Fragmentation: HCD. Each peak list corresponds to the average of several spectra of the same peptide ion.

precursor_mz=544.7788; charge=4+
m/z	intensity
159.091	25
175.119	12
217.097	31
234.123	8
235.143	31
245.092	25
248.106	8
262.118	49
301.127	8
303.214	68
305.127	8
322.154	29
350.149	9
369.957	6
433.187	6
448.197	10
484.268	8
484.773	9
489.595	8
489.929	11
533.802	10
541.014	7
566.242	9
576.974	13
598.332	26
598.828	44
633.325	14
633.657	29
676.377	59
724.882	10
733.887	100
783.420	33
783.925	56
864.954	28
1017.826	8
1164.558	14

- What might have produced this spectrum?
  #1 FNWYVDGVEVHNAK(ox)TKPR (0.99)

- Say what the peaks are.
  y(1)+ = 175.119; y(8)++ = 484.268; y(9)++ = 533.802; y(10)++ = 598.332; y(12)++ = 676.377; y(13)++ = 733.887; y(13)+++ = 489.595; y(14)++ = 783.420; y(15)++ = 864.954; y(15)+++ = 576.974; b(2)+ = 262.118; b(3)+ = 448.197; y(13)-H2O++ = 724.882; b(2)-NH3+ = 245.092; a(2)+ = 234.123; NW internal = 301.127; WY-CO internal = 322.154; WY internal = 350.149; imm W = 159.091; y(8)++ isotope = 484.773; y(13)+++ isotope = 489.929; y(14)++ isotope = 783.925

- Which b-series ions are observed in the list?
  b2 and b3.